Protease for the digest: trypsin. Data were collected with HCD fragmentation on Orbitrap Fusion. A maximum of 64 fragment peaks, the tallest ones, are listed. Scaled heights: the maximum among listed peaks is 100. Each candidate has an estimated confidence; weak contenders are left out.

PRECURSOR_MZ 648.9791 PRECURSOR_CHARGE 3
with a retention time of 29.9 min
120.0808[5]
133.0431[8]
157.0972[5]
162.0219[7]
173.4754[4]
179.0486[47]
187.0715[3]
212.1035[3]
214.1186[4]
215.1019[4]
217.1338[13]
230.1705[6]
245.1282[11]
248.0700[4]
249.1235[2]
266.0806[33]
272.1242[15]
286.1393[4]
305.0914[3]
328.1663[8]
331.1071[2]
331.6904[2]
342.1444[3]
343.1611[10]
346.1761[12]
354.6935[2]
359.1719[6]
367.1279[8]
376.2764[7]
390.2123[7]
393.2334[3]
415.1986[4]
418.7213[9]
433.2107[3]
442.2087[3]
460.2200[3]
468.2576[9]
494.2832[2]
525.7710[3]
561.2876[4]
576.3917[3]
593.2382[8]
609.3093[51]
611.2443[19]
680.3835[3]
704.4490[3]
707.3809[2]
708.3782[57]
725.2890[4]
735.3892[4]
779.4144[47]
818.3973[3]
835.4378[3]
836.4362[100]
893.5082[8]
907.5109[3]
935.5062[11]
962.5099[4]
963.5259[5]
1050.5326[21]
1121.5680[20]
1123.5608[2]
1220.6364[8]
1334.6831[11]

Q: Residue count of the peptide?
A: The peptide is 16 residues long.

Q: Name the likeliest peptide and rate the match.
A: {"[TMT6plex]-YTDVAGVDAVNPFTSC[Carbamidomethyl]": "99%"}

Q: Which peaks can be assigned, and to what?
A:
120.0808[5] Imm-F
133.0431[8] Imm-C(cam)
157.0972[5] int(GV)
162.0219[7] ?
173.4754[4] ?
179.0486[47] y1
187.0715[3] int(DA)
212.1035[3] int(NP)
214.1186[4] int(VN)
215.1019[4] int(DV)
217.1338[13] int(PF-28)
230.1705[6] tag ion
245.1282[11] int(PF)
248.0700[4] y2-18
249.1235[2] int(FT)
266.0806[33] y2
272.1242[15] int(GVD)
286.1393[4] int(DVA)
305.0914[3] ?
328.1663[8] int(PFT-18)
331.1071[2] ?
331.6904[2] ?
342.1444[3] ?
343.1611[10] int(DVAG)
346.1761[12] int(PFT)
354.6935[2] ?
359.1719[6] int(NPF)
367.1279[8] y3
376.2764[7] ?
390.2123[7] ?
393.2334[3] b1
415.1986[4] ?
418.7213[9] ?
433.2107[3] int(PFTS)
442.2087[3] ?
460.2200[3] int(NPFT)
468.2576[9] ?
494.2832[2] b2
525.7710[3] ?
561.2876[4] ?
576.3917[3] ?
593.2382[8] y5-18
609.3093[51] b3
611.2443[19] y5
680.3835[3] a4
704.4490[3] ?
707.3809[2] ?
708.3782[57] b4
725.2890[4] y6
735.3892[4] ?
779.4144[47] b5
818.3973[3] ?
835.4378[3] ?
836.4362[100] b6
893.5082[8] ?
907.5109[3] a7
935.5062[11] b7
962.5099[4] ?
963.5259[5] ?
1050.5326[21] b8
1121.5680[20] b9
1123.5608[2] ?
1220.6364[8] b10
1334.6831[11] b11

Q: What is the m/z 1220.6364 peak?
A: m/z 1220.6364 is assigned as b10, that is, the first 10 residues (YTDVAGVDAV), charge 1+.